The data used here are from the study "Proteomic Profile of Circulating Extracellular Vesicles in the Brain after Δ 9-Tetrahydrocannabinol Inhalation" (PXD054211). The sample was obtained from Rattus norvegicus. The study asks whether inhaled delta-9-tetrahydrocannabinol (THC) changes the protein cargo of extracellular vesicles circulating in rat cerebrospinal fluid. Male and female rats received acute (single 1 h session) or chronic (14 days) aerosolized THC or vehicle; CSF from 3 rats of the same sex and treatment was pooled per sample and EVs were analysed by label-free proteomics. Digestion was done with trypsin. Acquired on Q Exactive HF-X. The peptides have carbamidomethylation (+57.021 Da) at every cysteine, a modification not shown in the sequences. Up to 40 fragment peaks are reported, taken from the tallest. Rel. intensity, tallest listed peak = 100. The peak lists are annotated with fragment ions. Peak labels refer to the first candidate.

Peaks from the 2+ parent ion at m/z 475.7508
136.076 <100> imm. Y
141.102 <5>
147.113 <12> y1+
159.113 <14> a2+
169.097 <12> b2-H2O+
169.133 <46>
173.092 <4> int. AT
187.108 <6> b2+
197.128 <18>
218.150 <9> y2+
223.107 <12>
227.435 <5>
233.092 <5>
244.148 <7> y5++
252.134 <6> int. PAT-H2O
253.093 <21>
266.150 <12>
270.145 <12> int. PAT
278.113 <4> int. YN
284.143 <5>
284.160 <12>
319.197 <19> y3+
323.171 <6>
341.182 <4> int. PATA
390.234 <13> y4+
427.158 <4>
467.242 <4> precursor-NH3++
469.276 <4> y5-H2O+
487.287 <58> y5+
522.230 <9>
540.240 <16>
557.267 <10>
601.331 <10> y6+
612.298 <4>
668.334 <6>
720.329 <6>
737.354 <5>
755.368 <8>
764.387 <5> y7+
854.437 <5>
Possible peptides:
* VSYNPATAK 99%
Modifications: none
Monoisotopic mass: 949.4869 Da
Protein: Carbonic anhydrase 1 (Ca1, B0BNN3)
Precursor neutral mass: 949.487 Da
Termini: one end was not made by the enzyme
Stretches of unproven order: V1-S2